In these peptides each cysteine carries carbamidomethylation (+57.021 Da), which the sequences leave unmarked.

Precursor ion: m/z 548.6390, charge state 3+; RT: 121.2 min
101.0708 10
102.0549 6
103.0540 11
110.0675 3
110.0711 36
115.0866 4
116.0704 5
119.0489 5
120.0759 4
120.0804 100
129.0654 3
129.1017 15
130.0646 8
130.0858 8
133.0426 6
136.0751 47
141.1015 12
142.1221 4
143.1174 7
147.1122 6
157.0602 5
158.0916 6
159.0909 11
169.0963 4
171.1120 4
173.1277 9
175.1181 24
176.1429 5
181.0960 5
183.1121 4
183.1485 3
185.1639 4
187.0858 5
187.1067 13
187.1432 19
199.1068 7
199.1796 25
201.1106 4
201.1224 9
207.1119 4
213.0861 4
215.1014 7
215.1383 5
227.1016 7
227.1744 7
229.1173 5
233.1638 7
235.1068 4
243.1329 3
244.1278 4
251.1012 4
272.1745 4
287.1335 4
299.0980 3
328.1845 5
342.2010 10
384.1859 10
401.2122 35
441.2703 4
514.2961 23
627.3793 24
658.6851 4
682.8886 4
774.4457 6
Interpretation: LLDVLDNSFIIPER, 99%
Intensity explained: 53% | Bonds covered: 8 of 13 | Species: Brugia malayi | Observed mass: 1642.895 Da
Assignments:
175.1181 → y1
401.2122 → y3
201.1106 → y3²⁺
514.2961 → y4
627.3793 → y5
774.4457 → y6
227.1744 → b2
342.2010 → b3
441.2703 → b4
158.0916 → y1-NH3
287.1335 → y2-NH3
384.1859 → y3-NH3
199.1796 → a2
187.1067 → int(DV-CO)
199.1068 → int(PE-CO)
201.1224 → int(LD-CO)
207.1119 → int(SF-CO)
215.1014 → int(DV)
227.1016 → int(PE)
229.1173 → int(LD)
235.1068 → int(SF)
328.1845 → int(LDV)
102.0549 → Imm-E
120.0804 → Imm-F

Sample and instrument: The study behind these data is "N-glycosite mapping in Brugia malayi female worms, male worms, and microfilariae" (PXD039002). Sample source (organism): Brugia malayi. Conditions of this sample: material: microfilariae; time: microfilariae; treatment: PNGase F deglycosylation in 18O water; extract: total tryptic peptides (no enrichment). The digesting enzyme was trypsin. The instrument was Q Exactive, and the fragmentation method was HCD.